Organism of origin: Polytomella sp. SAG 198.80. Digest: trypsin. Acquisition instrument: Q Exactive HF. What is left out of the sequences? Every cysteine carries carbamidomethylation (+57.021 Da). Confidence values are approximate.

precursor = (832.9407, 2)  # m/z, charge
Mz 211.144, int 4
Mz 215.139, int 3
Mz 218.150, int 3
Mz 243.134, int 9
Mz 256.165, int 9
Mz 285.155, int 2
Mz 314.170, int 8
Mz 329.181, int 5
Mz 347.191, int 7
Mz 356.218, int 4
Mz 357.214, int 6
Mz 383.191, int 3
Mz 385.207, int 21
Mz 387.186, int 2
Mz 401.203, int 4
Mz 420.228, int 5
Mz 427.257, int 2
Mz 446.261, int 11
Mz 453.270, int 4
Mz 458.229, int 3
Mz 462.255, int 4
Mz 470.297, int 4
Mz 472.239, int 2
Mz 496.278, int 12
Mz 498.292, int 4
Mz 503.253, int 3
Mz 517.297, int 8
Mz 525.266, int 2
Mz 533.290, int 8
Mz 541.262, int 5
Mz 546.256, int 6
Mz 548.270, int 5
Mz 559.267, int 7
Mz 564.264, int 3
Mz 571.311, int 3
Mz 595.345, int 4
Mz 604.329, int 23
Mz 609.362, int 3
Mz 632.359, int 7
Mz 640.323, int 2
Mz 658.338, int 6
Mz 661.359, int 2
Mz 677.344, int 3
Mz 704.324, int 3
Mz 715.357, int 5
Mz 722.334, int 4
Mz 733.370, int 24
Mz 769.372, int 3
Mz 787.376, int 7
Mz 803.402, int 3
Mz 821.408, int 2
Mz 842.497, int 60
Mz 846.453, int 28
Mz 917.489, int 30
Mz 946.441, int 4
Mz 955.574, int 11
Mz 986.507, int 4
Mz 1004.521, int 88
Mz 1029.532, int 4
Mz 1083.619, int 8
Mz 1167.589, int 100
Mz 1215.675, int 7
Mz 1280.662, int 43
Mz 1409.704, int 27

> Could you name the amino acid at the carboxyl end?
K, that is, lysine.

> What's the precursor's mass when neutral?
By the relation M = (m/z − 1.00728) × 2, M is 1663.867 Da.

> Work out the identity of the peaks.
218.150 y2+ +AK, 347.191 y3+ +E, 446.261 y4+ +V, 517.297 y5+ +A, 604.329 y6+ +S, 733.370 y7+ +E, 846.453 y8+ +L, 917.489 y9+ +A, 1004.521 y10+ +S, 1167.589 y11+ +Y, 1280.662 y12+ +L, 1409.704 y13+ +E, 256.165 b3+ +AAI, 385.207 b4+ +E, 498.292 b5+ +L, 661.359 b6+ +Y, 329.181 y3-H2O+, 715.357 y7-H2O+, 986.507 y10-H2O+, 357.214 a4+, 470.297 a5+, 215.139 internal IE-CO, 243.134 internal IE, 314.170 internal AIE, 356.218 internal IEL, 387.186 internal ESAV, 401.203 internal SALE, 427.257 internal AIEL

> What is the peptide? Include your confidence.
AAIELYSALESAVEAK [almost certain]